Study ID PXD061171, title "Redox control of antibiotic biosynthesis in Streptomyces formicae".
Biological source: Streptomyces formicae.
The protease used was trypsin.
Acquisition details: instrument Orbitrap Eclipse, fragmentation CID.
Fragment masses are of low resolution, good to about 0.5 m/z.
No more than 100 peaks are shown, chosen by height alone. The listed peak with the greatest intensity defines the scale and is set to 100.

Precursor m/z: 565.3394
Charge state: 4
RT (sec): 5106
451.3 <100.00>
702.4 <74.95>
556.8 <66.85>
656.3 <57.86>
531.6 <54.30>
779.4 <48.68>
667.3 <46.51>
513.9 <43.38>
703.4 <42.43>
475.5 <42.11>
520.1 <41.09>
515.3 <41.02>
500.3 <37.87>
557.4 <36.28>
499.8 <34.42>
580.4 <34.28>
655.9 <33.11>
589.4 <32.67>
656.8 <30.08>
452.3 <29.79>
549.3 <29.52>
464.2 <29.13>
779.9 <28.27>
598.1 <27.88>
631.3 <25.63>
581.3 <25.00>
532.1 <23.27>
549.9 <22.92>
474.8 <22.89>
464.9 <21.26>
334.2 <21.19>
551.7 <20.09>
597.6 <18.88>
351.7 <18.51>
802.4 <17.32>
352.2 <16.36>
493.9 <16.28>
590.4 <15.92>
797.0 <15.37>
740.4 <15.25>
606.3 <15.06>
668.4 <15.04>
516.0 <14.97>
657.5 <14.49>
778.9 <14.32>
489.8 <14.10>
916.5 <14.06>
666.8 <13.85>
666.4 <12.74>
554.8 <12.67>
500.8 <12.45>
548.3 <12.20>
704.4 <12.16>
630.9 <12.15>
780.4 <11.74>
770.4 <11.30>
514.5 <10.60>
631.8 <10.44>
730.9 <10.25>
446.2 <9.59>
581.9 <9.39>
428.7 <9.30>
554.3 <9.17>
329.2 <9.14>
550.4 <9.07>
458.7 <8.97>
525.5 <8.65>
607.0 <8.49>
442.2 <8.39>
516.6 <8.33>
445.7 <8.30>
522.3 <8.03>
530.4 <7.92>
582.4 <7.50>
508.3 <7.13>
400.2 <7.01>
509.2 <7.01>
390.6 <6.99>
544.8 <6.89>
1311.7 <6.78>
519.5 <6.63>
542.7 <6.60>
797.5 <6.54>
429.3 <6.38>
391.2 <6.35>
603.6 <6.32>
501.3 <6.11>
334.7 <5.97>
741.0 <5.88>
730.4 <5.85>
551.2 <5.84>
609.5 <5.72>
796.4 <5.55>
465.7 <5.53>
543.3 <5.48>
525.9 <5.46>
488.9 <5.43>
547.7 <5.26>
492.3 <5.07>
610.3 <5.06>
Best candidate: (+304.21)-GINLPGAAVNVPALSEK(+304.21)
Confidence: near certain, 99%
Calculated monoisotopic mass: 2257.3291 Da
Mass error: -0.3 ppm
Share of listed intensity explained: 37%
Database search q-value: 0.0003
Protein: Pyruvate kinase (KY5_5549c, A0A291QGB3)
Protein's organism: Streptomyces formicae
Observed mass: 2257.328 Da
Residues whose order the peaks leave open: G1-N3, G6-A7, P12-A13
Fragment annotation: [(451.3, "y1 +K(+304.21)"), (580.4, "y2 +E"), (667.3, "y3 +S"), (780.4, "y4 +L"), (390.6, "y4++"), (474.8, "y6++ +PA"), (631.3, "y9++ +VNV"), (666.4, "y10++ +A"), (730.4, "y12++ +GA"), (779.4, "y13++ +P"), (589.4, "b3 +(+304.21)-GIN"), (702.4, "b4 +L"), (500.3, "b8++"), (549.3, "b9++ +V"), (606.3, "b10++ +N"), (656.3, "b11++ +V"), (797.0, "b14++ +PAL"), (334.2, "a1 or y3++"), (452.3, "y1 isotope"), (590.4, "b3 isotope"), (668.4, "y3 isotope"), (703.4, "b4 isotope")]